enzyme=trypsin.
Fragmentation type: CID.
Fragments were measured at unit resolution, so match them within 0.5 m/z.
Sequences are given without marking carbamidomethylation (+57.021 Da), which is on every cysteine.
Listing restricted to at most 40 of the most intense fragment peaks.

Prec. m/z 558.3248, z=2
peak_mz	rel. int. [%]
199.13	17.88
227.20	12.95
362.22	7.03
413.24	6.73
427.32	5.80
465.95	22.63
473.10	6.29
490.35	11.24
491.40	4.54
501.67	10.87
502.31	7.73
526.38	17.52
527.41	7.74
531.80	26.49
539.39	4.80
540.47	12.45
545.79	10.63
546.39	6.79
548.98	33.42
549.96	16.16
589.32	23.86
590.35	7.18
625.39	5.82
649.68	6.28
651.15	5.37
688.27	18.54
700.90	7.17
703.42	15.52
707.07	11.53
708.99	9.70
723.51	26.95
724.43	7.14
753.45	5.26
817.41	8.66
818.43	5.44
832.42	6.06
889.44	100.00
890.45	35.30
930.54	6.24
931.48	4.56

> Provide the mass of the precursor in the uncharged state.
The value is 1114.635 Da, the product of (m/z − 1.00728) and 2.

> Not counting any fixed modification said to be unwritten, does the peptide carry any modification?
Negative.

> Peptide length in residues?
Number of residues: 10.

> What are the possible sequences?
  LIGENSTLLR [very strong]

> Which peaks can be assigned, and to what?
[(199.13, "a2"), (227.20, "b2"), (413.24, "b4"), (501.67, "y9(2+)"), (502.31, "y4"), (548.98, "p-H2O(2+)"), (589.32, "y5"), (590.35, "y5 isotope"), (703.42, "y6"), (832.42, "y7"), (889.44, "y8"), (890.45, "y8 isotope")]